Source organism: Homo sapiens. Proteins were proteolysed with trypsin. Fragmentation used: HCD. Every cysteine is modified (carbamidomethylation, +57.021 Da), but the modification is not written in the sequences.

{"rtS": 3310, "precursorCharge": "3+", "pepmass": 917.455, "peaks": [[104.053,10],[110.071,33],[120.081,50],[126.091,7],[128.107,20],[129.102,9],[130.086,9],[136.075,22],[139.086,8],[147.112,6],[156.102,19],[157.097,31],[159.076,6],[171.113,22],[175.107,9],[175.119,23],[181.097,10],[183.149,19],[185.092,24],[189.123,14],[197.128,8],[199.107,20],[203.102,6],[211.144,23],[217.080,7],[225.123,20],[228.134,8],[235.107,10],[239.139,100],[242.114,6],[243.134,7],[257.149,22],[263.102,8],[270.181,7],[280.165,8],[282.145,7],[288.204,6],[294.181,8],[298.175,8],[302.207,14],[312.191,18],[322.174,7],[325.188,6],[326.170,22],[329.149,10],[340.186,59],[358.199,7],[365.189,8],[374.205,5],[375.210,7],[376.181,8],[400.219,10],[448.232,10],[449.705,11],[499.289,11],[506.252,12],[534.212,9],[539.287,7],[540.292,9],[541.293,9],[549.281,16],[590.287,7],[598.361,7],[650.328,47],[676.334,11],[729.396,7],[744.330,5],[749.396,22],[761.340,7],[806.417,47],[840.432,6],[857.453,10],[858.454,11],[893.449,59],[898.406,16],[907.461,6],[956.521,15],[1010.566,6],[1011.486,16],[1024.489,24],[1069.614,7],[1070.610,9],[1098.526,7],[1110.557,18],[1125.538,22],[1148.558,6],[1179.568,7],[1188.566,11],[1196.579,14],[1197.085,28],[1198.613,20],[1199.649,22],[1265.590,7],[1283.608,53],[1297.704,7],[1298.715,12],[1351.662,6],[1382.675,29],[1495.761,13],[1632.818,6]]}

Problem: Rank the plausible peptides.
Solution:
- (ac)-LTTPTYGDLNHLVSATMSGVTTCLR - 0.99

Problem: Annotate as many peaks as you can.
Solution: immonium M (104.05), immonium H (110.07), a1 (128.11), internal GV-CO (129.10), immonium Y (136.08), b1 (156.10), internal GV (157.10), internal SA (159.08), internal TP-CO (171.11), internal TT-CO (175.11), y1 (175.12), internal TP-H2O (181.10), internal TT-H2O (185.09), internal TP (199.11), internal TT (203.10), internal LN (228.13), b2-H2O (239.14), b2 (257.15), y2 (288.20), b3-H2O (340.19), b3 (358.20), y3 (448.23), y4 (549.28), y5 (650.33), b12-NH3(2+) (676.33), y6 (749.40), y7 (806.42), y8 (893.45), y9 (1024.49), y10 (1125.54), y21(2+) (1148.56), y22-NH3(2+) (1188.57), y11 (1196.58), y22(2+) (1197.09), y12-H2O (1265.59), y12 (1283.61), b12-NH3 (1351.66), y13 (1382.68), y14 (1495.76), y15 (1632.82)